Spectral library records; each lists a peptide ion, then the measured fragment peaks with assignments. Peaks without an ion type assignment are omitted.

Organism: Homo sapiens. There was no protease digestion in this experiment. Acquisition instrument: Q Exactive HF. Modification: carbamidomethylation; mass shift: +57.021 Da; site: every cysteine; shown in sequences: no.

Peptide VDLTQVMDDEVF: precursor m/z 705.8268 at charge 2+
166.087 [100][y1] 120.081 [92][immonium F] 557.293 [41][b5] 656.362 [38][b6] 360.104 [27][int. DDE] 1146.496 [21][b10] 491.145 [19][int. MDDE] 245.077 [16][int. DE] 1017.455 [15][b9] 265.155 [15][y2]
459.172 [15][int. DDEV] 539.283 [13][b5-H2O] 638.351 [12][b6-H2O] 411.225 [11][b4-H2O] 787.404 [10][b7] 102.056 [9][immonium E] 1128.490 [9][b10-H2O] 231.062 [9][int. DD] 362.102 [8][int. MDD] 344.146 [8][int. DEV]
458.226 [8][int. DLTQ] 429.235 [8][b4] 328.188 [7][b3] 639.336 [7][b6-NH3] 229.119 [5][int. DL] 215.103 [5][b2] 228.134 [4][int. QV] 628.367 [4][a6]
Certainty: almost certain, 99%